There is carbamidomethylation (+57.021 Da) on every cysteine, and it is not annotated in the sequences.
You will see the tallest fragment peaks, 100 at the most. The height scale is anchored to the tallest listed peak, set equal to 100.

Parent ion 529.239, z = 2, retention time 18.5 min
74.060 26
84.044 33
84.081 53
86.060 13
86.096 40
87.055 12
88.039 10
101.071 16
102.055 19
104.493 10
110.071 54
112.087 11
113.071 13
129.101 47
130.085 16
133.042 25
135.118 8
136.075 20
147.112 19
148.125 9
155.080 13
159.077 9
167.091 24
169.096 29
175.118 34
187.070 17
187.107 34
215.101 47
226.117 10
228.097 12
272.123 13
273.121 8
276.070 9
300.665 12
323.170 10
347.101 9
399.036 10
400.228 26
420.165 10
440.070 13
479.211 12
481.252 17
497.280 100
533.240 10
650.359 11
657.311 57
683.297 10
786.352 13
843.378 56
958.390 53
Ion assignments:
175.118: y1 +R
400.228: y3 +PQ
497.280: y4 +P
657.311: y5 +C
786.352: y6 +E
843.378: y7 +G
215.101: b2 +VD
272.123: b3 +G
187.107: a2
323.170: int. PPQ
347.101: int. GEC
84.044: imm E-H2O
88.039: imm D
101.071: imm Q
102.055: imm E
112.087: imm R-NH3
133.042: imm C(cam)
Leading candidate: VDGECPPQR
ID confidence: very high
Competing matches: none
Mods: only the fixed ones; Elemental formula: C42H68N14O16S; Share of listed intensity explained: 45%; Bond coverage: 6 of 8; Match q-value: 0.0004; From protein: Multifunctional protein CAD (CAD, P27708); Position in protein: 1370-1378; Protein's organism: Homo sapiens; Observed mass: 1056.463 Da; Peptide ends: one end was not made by the enzyme; Stretches of unproven order: V1-D2, P7-Q8

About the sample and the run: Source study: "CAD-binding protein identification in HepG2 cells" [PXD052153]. The sample was obtained from Homo sapiens. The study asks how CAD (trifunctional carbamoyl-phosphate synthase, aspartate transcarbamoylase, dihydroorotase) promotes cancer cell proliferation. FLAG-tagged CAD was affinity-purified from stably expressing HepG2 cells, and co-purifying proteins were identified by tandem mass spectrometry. Digestion was done with trypsin. Setup: Q Exactive, HCD.